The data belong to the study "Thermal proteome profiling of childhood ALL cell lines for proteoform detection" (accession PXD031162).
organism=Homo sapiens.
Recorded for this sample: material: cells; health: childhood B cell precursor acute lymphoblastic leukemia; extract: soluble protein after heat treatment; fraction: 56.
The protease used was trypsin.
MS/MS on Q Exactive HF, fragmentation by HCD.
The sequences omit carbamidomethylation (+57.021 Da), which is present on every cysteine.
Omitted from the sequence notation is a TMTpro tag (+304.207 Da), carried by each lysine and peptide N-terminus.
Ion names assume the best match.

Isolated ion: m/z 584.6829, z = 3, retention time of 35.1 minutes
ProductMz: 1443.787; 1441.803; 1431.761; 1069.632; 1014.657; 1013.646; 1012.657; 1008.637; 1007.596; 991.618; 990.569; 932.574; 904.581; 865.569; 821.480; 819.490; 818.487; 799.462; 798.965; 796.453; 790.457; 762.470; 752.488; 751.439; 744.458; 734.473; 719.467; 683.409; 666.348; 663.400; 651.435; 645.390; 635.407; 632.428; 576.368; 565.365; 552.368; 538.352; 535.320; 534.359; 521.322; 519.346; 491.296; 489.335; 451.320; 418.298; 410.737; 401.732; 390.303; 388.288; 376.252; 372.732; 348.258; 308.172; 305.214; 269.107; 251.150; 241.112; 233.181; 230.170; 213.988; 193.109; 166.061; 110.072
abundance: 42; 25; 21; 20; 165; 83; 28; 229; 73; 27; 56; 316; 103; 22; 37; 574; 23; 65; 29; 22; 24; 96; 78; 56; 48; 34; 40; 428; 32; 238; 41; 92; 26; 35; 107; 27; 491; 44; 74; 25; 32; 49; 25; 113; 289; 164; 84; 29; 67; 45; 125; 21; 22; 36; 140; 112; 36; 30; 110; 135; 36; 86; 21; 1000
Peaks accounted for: 451.320: y1; 552.368: y2; 683.409: y3; 410.737: y4++; 990.569: y6; 376.252: b1; 489.335: b2; 576.368: b3; 663.400: b4; 762.470: b5; 819.490: b6; 932.574: b7; 1069.632: b8; 535.320: b8++; 534.359: y2-H2O; 401.732: y4-H2O++; 645.390: b4-H2O; 744.458: b5-H2O; 348.258: a1; 635.407: a4; 734.473: a5; 904.581: a7; 241.112: internal HM-CO; 251.150: internal LH; 269.107: internal HM; 308.172: internal GLH; 110.072: imm(H); 305.214: intact tag
Peptide call: ALSSVGLHMTK
Match confidence: 99%
Competing matches: none close
Elemental formula: C65[13C]14H136N16[15N]4O21S | Calculated mass: 1751.0261 Da | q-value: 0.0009 | Source protein: Spliceosome associated factor 3, U4/U6 recycling protein (SART3, Q15020) | Residues: 213-223 | Protein's organism: Homo sapiens | Order taken from the database: none